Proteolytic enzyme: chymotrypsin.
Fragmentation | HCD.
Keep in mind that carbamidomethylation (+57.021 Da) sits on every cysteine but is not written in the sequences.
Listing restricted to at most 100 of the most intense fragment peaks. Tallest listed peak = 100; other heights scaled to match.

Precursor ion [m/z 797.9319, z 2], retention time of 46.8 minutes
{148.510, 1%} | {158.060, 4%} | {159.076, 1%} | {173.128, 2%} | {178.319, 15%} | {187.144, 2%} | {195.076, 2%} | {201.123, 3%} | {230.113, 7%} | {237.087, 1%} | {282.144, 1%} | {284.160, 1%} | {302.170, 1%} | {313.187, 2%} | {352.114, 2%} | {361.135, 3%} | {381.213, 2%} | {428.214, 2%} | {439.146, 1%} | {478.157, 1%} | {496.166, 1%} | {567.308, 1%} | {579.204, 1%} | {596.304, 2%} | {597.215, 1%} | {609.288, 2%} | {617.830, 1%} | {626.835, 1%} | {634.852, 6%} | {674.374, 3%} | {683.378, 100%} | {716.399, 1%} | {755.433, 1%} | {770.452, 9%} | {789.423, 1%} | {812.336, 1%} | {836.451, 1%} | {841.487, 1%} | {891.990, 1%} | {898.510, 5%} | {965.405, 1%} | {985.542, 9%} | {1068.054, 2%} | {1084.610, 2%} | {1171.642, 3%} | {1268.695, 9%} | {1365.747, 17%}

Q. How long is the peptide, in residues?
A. Number of residues: 16.

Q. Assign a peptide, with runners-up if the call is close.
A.
1) TQPPSVSGAPGQRVTI: 99%

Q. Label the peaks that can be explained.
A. internal-VT-CO (173.128), internal-VT (201.123), b2 (230.113), internal-PPS (282.144), internal-PSV (284.160), internal-PPSV (381.213), internal-PSVSG (428.214), y13(2+) (634.852), y14-H2O(2+) (674.374), y14(2+) (683.378), y7 (770.452), parent-NH3(2+) (789.423), y8 (841.487), y9 (898.510), y10 (985.542), y11 (1084.610), y12 (1171.642), y13 (1268.695), y14 (1365.747)

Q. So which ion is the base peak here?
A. That's y14(2+) at m/z 683.378, in other words the last 14 residues (PPSVSGAPGQRVTI), charge 2+.

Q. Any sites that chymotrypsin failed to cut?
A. Zero.